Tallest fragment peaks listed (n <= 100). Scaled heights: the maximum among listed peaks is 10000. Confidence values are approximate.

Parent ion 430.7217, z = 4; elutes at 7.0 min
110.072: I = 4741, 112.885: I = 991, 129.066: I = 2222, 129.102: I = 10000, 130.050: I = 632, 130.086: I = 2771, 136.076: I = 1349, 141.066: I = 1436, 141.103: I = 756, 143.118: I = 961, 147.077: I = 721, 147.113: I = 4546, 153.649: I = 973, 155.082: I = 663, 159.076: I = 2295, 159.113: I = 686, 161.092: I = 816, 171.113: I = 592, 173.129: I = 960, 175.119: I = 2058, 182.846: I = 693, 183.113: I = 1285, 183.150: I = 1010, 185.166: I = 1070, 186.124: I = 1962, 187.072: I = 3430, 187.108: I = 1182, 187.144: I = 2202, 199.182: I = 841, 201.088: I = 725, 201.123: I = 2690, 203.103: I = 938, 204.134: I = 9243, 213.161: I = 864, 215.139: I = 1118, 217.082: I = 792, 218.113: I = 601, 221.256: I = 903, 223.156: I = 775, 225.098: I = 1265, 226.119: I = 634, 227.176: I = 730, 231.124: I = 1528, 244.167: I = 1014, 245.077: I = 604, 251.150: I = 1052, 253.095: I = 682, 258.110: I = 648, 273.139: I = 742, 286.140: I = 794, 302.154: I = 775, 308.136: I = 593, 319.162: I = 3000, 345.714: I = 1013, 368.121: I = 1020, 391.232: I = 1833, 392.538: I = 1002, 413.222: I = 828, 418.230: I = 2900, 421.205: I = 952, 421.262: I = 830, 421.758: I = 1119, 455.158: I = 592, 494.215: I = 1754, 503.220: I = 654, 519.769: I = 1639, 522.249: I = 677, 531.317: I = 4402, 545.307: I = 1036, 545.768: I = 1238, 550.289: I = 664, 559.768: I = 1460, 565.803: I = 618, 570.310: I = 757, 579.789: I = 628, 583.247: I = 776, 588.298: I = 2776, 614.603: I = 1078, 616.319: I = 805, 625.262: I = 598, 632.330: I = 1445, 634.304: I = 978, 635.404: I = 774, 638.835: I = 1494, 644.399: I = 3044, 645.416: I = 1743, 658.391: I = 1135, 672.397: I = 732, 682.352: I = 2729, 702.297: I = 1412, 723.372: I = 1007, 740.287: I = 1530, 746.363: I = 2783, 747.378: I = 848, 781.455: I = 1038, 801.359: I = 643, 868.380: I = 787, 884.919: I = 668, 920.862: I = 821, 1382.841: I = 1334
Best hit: AGEVSHDDKHIIVDGK - 99%
PTMs: none
Elemental formula: C73H118N22O26
Calculated monoisotopic mass: 1718.8588 Da
Precursor error: -0.6 ppm
Matched intensity: 42%
Bond coverage: 12 of 15
Protein's organism: Saccharomyces cerevisiae
Measured neutral mass: 1718.858 Da
Stretches of unproven order: A1-G2, D7-K9
Fragment annotation:
110.072	immonium H
129.066	b2+
129.102	y1-H2O+
130.086	y1-NH3+
147.113	y1+
186.124	y2-H2O+
187.108	y2-NH3+
204.134	y2+
258.110	b3+
286.140	internal GEV
319.162	y3+
368.121	internal HDD
391.232	y7++
418.230	y4+
531.317	y5+
570.310	y10++
638.835	y11++
644.399	y6+
682.352	y12++
723.372	y13-NH3++
781.455	y7+

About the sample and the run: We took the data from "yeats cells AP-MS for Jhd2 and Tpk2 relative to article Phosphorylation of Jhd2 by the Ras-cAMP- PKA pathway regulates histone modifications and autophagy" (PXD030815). This one is from Saccharomyces cerevisiae. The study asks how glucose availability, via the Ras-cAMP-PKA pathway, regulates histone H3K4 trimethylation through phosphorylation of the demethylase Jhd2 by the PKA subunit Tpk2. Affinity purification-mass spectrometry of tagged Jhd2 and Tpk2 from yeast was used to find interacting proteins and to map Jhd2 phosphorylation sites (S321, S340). Sample details: material: affinity-purified protein complexes from cell lysate; medium: YPD rich medium; time: grown to OD600 1.0; extract: anti-FLAG or IgG bead affinity purification, on-bead trypsin digest. Peptides were generated by digestion with trypsin. How were the spectra acquired? On Q Exactive HF, using HCD.